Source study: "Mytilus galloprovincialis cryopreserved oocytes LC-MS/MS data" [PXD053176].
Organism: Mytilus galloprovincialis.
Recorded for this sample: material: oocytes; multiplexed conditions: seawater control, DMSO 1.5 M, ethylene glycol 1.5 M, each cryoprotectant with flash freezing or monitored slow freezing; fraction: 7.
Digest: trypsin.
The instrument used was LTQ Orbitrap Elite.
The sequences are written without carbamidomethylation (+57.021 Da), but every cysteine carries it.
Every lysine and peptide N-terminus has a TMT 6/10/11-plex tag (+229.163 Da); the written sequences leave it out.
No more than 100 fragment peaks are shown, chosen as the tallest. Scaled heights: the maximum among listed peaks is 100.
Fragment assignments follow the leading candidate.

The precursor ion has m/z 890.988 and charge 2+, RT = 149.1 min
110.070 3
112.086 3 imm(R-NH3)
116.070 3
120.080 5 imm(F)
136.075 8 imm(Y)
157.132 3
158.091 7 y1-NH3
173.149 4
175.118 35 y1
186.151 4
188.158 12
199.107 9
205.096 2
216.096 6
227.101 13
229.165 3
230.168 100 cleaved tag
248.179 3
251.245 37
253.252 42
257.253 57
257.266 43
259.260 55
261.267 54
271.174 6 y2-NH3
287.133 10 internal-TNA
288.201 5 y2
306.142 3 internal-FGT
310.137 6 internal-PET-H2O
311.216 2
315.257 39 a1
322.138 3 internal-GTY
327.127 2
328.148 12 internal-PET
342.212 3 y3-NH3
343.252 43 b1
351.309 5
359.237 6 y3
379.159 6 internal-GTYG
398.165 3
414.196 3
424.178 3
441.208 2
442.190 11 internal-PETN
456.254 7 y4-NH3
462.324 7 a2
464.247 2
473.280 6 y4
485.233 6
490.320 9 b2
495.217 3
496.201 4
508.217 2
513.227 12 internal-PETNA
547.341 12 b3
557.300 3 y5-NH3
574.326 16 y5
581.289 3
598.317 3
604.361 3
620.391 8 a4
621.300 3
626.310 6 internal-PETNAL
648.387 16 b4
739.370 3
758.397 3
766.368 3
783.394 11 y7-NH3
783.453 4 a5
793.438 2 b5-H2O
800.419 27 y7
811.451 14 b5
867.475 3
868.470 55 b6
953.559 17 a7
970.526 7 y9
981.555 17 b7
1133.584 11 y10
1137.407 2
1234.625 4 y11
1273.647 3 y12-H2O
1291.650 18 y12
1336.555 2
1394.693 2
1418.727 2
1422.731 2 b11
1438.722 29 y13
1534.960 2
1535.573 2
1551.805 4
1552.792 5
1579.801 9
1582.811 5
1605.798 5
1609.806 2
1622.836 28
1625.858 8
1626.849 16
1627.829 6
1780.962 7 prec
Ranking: {"LFGTYGIPETNALR": "secure, 99%"}
Formula: C79[13C]4H130N19[15N]O23
Monoisotopic mass: 1779.9722 Da
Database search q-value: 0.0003
Residues whose order the peaks leave open: P8-E9